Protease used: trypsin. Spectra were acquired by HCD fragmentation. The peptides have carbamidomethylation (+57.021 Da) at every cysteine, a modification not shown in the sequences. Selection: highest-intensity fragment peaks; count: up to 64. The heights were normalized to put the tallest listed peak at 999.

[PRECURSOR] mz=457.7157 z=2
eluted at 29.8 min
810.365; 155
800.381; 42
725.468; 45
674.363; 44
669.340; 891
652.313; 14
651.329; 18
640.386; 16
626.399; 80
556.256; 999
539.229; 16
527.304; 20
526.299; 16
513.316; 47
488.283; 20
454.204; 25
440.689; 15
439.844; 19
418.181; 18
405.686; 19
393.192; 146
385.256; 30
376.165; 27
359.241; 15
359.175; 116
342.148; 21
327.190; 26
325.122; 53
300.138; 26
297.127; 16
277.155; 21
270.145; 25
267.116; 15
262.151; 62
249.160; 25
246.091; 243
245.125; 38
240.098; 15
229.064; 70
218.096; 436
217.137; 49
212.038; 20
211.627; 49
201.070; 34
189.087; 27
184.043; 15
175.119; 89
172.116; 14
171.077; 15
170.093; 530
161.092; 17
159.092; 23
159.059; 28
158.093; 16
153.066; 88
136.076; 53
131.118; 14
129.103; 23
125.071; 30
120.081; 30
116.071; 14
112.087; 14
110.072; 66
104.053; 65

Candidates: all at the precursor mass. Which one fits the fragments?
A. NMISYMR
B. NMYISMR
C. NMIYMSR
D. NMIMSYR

Chosen: C (NMIYMSR).

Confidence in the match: 99%
Peak assignments:
- imm M, 104.053
- imm R-17, 112.087
- imm Y, 136.076
- y1-17, 158.093
- y1, 175.119
- a2, 218.096
- b2-17, 229.064
- y2-17, 245.125
- b2, 246.091
- int. IY-28, 249.160
- y2, 262.151
- int. IY, 277.155
- b3-17, 342.148
- b3, 359.175
- y3-17, 376.165
- y3, 393.192
- y4-17, 539.229
- y4, 556.256
- y5-18, 651.329
- y5-17, 652.313
- y5, 669.340
- y6, 800.381